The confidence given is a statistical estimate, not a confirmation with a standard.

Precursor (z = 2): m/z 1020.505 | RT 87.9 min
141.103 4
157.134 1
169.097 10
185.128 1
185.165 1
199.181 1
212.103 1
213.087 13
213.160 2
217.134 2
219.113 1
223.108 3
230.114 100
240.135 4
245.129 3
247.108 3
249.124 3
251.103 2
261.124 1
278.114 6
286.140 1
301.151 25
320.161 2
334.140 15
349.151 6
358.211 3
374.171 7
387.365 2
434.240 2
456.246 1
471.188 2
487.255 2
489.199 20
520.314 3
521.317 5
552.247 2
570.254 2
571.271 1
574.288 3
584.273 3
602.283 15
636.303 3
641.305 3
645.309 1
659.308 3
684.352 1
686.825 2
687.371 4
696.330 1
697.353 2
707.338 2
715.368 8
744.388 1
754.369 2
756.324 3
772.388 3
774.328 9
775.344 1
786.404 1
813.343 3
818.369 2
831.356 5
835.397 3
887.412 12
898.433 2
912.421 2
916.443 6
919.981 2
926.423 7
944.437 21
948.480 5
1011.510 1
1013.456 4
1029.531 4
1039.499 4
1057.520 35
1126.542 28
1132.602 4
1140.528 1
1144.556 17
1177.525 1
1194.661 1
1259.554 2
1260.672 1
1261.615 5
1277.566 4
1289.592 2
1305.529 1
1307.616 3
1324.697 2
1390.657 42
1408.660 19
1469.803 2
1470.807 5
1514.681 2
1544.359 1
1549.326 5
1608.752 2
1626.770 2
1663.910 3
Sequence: LPFEDIGDGISYTFAIAPN
Certainty: 99%
Runners-up: nothing close
Modified residues: none
Elemental formula: C95H138N20O30
Monoisotopic mass: 2038.9888 Da
Intensity explained: 73%
Bonds covered: 14 of 18
Peptide ends: one end was not made by the enzyme
Order taken from the database: L1-F3, F14-A15, P18-N19
Peaks accounted for: 141.103: AP-CO internal; 157.134: AI-CO internal; 169.097: AP internal; 185.128: AI internal; 212.103: y2-H2O; 213.087: y2-NH3; 217.134: PF-CO internal; 219.113: FA internal; 223.108: SY-CO internal; 230.114: y2; 245.129: PF internal; 249.124: TF internal; 251.103: SY internal; 286.140: DIG internal; 301.151: y3; 320.161: TFA internal; 358.211: b3; 374.171: PFE internal; 487.255: b4; 489.199: PFED internal; 574.288: a5; 584.273: b5-H2O; 602.283: b5; 659.308: PFEDIG internal; 687.371: a6; 697.353: b6-H2O; 715.368: b6; 744.388: a7; 772.388: b7; 887.412: b8; 916.443: a9; 926.423: b9-H2O; 944.437: b9; 1029.531: a10; 1057.520: b10; 1126.542: b11-H2O; 1144.556: b11; 1307.616: b12; 1390.657: b13-H2O; 1408.660: b13; 1608.752: b15-H2O; 1626.770: b15

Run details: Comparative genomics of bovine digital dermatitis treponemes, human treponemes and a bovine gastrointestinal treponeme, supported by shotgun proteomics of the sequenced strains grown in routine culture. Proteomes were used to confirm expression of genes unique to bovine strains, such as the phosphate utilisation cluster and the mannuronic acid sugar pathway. Sample conditions: organism: Treponema phagedenis; material: cell pellet. The protein sample was treated with trypsin for digestion. Measurements were performed with Q Exactive as the instrument.